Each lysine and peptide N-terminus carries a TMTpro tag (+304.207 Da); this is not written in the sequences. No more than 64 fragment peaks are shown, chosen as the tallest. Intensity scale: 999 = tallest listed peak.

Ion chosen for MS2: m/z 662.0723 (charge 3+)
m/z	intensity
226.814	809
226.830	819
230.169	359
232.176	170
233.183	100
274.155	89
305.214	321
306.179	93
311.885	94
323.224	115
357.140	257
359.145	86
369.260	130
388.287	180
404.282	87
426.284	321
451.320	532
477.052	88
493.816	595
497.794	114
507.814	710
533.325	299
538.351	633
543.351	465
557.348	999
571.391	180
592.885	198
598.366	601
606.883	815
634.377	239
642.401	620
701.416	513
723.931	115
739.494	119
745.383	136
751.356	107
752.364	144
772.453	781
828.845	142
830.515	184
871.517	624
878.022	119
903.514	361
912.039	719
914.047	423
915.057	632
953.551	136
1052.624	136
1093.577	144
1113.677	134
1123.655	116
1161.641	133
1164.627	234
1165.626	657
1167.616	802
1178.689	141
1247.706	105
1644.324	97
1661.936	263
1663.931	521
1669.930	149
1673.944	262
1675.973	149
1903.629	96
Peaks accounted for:
451.320	y1
538.351	y2
701.416	y3
772.453	y4
871.517	y5
1247.706	y8
369.260	b1++
426.284	b2++
507.814	b3++
1113.677	b4
557.348	b4++
606.883	b5++
642.401	b6++
723.931	b7++
953.551	y6-NH3
598.366	b5-NH3++
305.214	cleaved tag
Best hit: KNYVVAYSK
Posterior probability: 99%
Calculated mass: 1983.1975 Da | Precursor mass error: -1.2 ppm | Explained intensity: 39% | Species: Bdellovibrio bacteriovorus | Residues the ladder does not order: none

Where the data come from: The material is from Bdellovibrio bacteriovorus HD100. The protein sample was treated with trypsin for digestion. Spectra from Orbitrap Fusion Lumos.